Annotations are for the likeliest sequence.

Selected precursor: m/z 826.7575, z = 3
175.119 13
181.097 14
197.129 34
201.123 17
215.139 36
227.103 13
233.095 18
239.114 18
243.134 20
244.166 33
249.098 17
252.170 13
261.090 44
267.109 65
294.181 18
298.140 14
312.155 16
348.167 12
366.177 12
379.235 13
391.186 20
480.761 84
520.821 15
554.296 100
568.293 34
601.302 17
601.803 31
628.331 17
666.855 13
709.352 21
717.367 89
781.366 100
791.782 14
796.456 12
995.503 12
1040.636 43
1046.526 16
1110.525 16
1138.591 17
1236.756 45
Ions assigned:
y1	175.119
b3-NH3	312.155
y6(2+)	391.186
b6	628.331
y19(3+)	717.367
y6	781.366
y8	995.503
y9-CH4SO	1046.526
y9	1110.525
Call: AKEDAIELQGTVLDTLPNTM(+15.99)FR (prob. 60%); else something unlisted (prob. 40%)
Measured neutral mass: 2477.251 Da

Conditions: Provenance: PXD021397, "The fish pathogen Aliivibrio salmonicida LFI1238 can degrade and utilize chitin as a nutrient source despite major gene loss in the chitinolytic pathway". The sample was taken from Aliivibrio salmonicida LFI1238. Sample details: strain: LFI1238; medium: minimal medium with 1% beta-chitin as sole carbon source; time: mid-exponential phase. Proteins were proteolysed with trypsin. The mass spectrometer used was Q Exactive, with HCD as the fragmentation method.